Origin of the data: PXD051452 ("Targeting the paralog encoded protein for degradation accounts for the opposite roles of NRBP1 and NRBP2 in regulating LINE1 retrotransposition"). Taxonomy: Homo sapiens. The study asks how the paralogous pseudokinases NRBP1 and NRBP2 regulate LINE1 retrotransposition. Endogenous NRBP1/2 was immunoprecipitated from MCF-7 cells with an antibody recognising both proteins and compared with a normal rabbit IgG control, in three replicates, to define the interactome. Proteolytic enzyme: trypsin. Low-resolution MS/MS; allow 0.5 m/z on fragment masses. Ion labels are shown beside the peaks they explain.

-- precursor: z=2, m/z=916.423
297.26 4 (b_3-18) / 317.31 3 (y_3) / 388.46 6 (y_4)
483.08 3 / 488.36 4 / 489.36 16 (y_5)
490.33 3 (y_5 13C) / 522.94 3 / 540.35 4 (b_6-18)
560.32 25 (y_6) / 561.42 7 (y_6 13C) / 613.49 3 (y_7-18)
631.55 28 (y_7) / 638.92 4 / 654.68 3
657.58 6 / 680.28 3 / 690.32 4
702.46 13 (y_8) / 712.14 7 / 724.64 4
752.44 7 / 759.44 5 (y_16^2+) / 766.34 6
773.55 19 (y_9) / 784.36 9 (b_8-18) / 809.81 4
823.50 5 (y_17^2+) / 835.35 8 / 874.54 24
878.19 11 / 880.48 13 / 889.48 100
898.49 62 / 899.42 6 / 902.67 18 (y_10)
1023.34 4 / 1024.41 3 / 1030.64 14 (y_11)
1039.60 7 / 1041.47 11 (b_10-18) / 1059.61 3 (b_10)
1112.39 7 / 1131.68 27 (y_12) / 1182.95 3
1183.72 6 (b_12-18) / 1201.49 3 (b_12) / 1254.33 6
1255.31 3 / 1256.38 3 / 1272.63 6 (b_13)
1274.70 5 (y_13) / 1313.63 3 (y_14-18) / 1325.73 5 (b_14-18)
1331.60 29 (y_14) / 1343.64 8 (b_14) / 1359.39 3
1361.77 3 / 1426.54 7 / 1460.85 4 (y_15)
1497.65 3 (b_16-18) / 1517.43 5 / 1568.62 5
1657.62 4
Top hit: EGQGEGE(me)TQEAAAATAAAR (high)
Modifications: methylation on E7; Monoisotopic mass: 1830.8344 Da; Explained intensity: 46%; Cleavages seen: 15 of 18; Protein: Epiplakin (EPPK1, P58107); Species: Homo sapiens; Neutral mass: 1830.831 Da